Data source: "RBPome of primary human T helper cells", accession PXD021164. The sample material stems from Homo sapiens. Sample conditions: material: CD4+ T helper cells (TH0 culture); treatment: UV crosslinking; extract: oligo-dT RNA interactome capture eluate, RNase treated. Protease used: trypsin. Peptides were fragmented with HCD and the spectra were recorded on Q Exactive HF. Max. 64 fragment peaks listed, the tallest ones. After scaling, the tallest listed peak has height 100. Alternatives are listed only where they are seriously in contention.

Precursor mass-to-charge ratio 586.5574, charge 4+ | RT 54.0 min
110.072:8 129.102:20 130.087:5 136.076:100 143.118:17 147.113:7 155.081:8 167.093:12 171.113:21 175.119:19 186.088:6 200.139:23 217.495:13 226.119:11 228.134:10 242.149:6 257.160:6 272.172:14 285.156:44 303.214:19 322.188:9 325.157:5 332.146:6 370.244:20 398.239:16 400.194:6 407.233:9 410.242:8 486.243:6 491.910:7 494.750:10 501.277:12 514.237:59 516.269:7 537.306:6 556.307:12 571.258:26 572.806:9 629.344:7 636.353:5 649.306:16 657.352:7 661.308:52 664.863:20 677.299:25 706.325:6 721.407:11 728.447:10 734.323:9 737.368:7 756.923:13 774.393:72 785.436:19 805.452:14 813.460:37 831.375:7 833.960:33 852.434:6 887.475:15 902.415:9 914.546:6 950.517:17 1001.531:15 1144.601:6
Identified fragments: 136.076: imm. Y, 514.237: b4+, 285.156: internal NVA, 813.460: y7+, 833.960: y15++, 677.299: b5+, 171.113: internal VA, 664.863: y11++, 785.436: y14++, 303.214: y2+, 175.119: y1+, 950.517: y8+, 143.118: internal VA-CO, 649.306: a5+, 756.923: y13++, 556.307: y15+++, 721.407: y12++, 226.119: internal PGA, 572.806: y9++, 902.415: b8+, 407.233: y7++, 155.081: internal PG, 410.242: internal PGAIA, 110.072: imm. H, 831.375: b7+, 516.269: internal AIH[+57.0215]H, 629.344: y10++, 242.149: internal GAI, 486.243: a4+, 1144.601: y9+, 400.194: b3+, 332.146: internal H[+57.0215]H
Best match: RDQNYPGAIAIH[+57.0215]HPNVAEKR (fairly high)
Formula: C101H159N35O30
Theoretical neutral mass: 2342.1992 Da
Error: +0.5 ppm
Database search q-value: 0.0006
Protein: Protease 1 (P15636)
Position in protein: 342-361
Taxon: Achromobacter lyticus
Measured neutral mass: 2342.200 Da